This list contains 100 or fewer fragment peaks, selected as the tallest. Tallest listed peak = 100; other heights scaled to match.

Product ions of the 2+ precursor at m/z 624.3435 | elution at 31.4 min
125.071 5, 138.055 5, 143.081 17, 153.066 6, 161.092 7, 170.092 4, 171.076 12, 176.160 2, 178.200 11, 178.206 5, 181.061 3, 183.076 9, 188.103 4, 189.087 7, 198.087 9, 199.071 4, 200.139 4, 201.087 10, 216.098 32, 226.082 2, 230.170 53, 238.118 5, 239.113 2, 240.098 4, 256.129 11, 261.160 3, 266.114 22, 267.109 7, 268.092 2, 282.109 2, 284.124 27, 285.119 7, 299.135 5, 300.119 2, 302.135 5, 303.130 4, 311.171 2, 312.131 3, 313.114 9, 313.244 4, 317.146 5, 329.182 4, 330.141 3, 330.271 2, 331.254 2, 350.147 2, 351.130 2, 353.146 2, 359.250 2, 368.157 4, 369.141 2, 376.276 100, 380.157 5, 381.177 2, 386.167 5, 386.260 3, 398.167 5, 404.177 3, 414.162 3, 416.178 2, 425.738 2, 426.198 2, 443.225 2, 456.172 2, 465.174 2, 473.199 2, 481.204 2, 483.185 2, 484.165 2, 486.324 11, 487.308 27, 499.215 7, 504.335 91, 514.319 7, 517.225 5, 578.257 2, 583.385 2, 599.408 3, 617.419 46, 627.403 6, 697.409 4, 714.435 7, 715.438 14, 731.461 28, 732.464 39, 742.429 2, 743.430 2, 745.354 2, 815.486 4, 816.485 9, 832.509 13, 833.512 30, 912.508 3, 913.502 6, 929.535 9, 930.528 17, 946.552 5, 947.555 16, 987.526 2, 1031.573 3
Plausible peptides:
1. (ac)-ASTNTNLQK(tmt)	high, 99%
Calculated monoisotopic mass: 1246.6720 Da | Precursor mass error: +0.3 ppm | Intensity explained: 61% | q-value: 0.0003 | Measured neutral mass: 1246.672 Da
What each peak is: 161.092 -> ST-CO internal, 171.076 -> ST-H2O internal, 183.076 -> b(2)-H2O, 188.103 -> TN-CO internal, 189.087 -> ST internal, 198.087 -> TN-H2O internal, 201.087 -> b(2), 216.098 -> TN internal, 230.170 -> cleaved tag, 284.124 -> b(3)-H2O, 285.119 -> STN-H2O internal, 299.135 -> TNT-H2O internal, 302.135 -> b(3), 303.130 -> STN internal, 311.171 -> TNL-H2O internal, 312.131 -> NTN-H2O internal, 317.146 -> TNT internal, 329.182 -> TNL internal, 330.141 -> NTN internal, 359.250 -> y(1)-NH3, 376.276 -> y(1), 398.167 -> b(4)-H2O, 404.177 -> STNT internal, 416.178 -> b(4), 443.225 -> NTNL internal, 486.324 -> y(2)-H2O, 487.308 -> y(2)-NH3, 499.215 -> b(5)-H2O, 504.335 -> y(2), 517.225 -> b(5), 599.408 -> y(3)-H2O, 617.419 -> y(3), 714.435 -> y(4)-NH3, 731.461 -> y(4), 815.486 -> y(5)-NH3, 832.509 -> y(5), 946.552 -> y(6)

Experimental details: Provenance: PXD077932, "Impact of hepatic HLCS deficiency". Sample species: Mus musculus. Recorded for this sample: run type: fraction series; material: liver; genotype: Hlcs floxed; time: 24 h fasted; tmt mix: eGFP-injected control and iCre-injected Hlcs liver knockout; fraction: 10. Peptides were produced with trypsin as the protease. Mass spectrometer: Orbitrap Fusion Lumos. Fragmentation method: HCD.